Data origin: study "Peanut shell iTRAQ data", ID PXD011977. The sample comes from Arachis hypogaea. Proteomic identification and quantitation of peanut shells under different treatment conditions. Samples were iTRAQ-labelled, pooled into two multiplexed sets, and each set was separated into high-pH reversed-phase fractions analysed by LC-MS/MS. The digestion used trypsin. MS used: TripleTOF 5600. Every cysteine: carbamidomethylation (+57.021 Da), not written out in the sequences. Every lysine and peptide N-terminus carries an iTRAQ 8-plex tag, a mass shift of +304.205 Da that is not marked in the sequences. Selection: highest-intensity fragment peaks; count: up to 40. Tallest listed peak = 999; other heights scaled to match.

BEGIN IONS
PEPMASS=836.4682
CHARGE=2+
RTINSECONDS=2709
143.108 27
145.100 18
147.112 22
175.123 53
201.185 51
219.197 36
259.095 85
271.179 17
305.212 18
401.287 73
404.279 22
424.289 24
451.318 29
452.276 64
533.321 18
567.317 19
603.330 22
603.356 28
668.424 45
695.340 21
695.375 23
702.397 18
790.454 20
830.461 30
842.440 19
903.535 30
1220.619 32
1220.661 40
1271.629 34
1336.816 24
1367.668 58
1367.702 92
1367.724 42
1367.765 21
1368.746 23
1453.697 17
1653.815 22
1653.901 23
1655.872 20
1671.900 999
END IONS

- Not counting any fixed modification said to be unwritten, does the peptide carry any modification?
  Modifications to report: none.

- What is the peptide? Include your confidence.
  {"FNEFQVSDLLR": "99%"}

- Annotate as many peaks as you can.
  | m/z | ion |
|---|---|
| 271.18 | y2-NH3 |
| 305.21 | tag ion |
| 401.29 | y3 |
| 424.29 | a1 |
| 452.28 | b1 |
| 603.36 | y5 |
| 695.38 | b3 |
| 830.46 | y7 |
| 842.44 | b4 |
| 1220.62 | y10 |
| 1271.63 | b8 |
| 1367.67 | b9-NH3 |
| 1671.90 | p |

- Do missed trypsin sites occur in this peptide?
  It has none.

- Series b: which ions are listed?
  b1, b3, b4 and b8.